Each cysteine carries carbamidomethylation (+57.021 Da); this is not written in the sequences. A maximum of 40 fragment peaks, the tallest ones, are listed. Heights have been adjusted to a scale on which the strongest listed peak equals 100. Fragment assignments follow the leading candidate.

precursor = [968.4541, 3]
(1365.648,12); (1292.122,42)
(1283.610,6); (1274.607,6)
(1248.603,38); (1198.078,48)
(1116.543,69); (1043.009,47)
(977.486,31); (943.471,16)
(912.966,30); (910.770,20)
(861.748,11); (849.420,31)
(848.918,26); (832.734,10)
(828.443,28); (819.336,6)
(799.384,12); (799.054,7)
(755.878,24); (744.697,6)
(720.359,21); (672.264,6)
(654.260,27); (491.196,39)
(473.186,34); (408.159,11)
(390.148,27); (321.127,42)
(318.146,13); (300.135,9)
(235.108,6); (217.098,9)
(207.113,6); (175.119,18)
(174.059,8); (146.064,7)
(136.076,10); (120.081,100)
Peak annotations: 175.119 is y1, 828.443 is y6, 943.471 is y7, 720.359 is y11++, 755.878 is y12++, 848.918 is y13++, 912.966 is y14++, 977.486 is y15++, 1043.009 is y16++, 1116.543 is y17++, 1198.078 is y18++, 1248.603 is y19++, 832.734 is y19+++, 1292.122 is y20++, 861.748 is y20+++, 1365.648 is y21++, 910.770 is y21+++, 174.059 is b1, 321.127 is b2, 408.159 is b3, 672.264 is b5, 819.336 is b6, 1283.610 is y20-NH3++, 390.148 is b3-H2O, 491.196 is b4-H2O, 654.260 is b5-H2O, 146.064 is a1, 207.113 is int FS-CO, 217.098 is int FS-H2O, 235.108 is int FS, 120.081 is F immonium, 136.076 is Y immonium, 849.420 is y13++ iso1
Possible peptides:
* [+42.0106]-MFSTYFMEKWAPRQDDMLFYVR (secure, 99%)
Molecular formula: C135H191N31O35S3
Calculated mass: 2902.3281 Da
Precursor mass error: +4.3 ppm
Organism: Homo sapiens
Order not shown by the fragments: P12-D15, M17-V21

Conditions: Sample: Homo sapiens. Fragmentation was carried out by HCD.